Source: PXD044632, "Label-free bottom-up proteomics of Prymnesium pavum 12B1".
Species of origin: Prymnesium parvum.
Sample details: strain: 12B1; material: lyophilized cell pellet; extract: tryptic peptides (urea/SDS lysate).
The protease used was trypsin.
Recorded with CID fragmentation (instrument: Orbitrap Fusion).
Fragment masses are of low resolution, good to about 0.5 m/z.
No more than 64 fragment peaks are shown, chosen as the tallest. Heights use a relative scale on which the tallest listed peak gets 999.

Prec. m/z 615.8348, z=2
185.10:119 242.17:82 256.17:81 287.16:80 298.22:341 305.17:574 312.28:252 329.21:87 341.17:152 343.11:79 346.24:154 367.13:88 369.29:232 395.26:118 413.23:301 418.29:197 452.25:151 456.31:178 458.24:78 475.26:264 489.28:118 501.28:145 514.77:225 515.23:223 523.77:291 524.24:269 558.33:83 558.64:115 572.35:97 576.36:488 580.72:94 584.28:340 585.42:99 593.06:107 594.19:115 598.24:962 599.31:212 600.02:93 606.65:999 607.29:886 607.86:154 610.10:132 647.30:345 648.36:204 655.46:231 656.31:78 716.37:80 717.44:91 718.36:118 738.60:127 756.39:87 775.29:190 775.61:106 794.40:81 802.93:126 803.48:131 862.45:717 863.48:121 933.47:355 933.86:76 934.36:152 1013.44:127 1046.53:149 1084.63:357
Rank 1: LALASQATEQAK [99%]
Modifications: none
Elemental formula: C52H91N15O19
Calculated monoisotopic mass: 1229.6616 Da
Intensity explained: 47%
Bonds covered: 10 of 11
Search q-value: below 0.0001
Source protein: Calponin-homology (CH) domain-containing protein (AB1Y20_022904, A0AB34JDG4)
Residues: 313-324
Neutral mass: 1229.655 Da
Residues whose order the peaks leave open: L1-A2
Explained peaks: 185.10 (b2+), 298.22 (b3+), 329.21 (y3-NH3+), 341.17 (a4+), 346.24 (y3+), 369.29 (b4+), 456.31 (b5+), 475.26 (y4+), 523.77 (y10++), 558.33 (y5-H2O+), 576.36 (y5+), 584.28 (b6+), 585.42 (b6+ isotope), 606.65 (prec-H2O++), 647.30 (y6+), 655.46 (b7+), 656.31 (b7+ isotope), 756.39 (b8+), 775.29 (y7+), 862.45 (y8+), 863.48 (y8+ isotope), 933.47 (y9+), 1013.44 (b10+), 1046.53 (y10+), 1084.63 (b11+)